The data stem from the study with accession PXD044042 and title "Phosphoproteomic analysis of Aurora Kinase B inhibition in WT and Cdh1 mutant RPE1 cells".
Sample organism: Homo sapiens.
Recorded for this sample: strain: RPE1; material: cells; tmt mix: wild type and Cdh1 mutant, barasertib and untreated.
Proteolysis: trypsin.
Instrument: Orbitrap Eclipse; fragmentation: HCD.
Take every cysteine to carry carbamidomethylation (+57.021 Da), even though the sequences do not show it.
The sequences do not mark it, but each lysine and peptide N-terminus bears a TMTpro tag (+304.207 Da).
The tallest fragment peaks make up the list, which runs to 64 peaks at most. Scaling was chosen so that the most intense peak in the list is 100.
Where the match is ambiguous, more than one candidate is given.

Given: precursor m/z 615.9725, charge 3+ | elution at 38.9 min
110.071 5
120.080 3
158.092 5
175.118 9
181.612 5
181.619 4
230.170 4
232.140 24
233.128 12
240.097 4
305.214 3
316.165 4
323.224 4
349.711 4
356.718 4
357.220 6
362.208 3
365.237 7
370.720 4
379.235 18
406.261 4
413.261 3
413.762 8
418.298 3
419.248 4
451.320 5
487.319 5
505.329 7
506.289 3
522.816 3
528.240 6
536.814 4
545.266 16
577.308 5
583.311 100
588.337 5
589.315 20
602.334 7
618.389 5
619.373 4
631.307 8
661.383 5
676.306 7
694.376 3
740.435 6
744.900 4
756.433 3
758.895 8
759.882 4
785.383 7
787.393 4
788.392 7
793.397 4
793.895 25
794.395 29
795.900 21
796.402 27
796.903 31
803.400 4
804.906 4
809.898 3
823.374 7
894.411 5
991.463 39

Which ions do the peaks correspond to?
175.118	y1
232.140	y2
545.266	y5
676.306	y6
823.374	y7
894.411	y8
991.463	y9
631.307	y11++
418.298	b1
158.092	y1-NH3
528.240	y5-NH3
487.319	b2-H3PO4
379.235	b4-H3PO4++
536.814	b7-H3PO4++
602.334	b8-H3PO4++
694.376	b10-H3PO4++
758.895	b11-H3PO4++
583.311	precursor-H3PO4+++
316.165	PAF internal
120.080	Imm-F
305.214	cleaved tag

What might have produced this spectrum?
LS(+79.97)NRPAFMPSEGR
Probability correct: 99%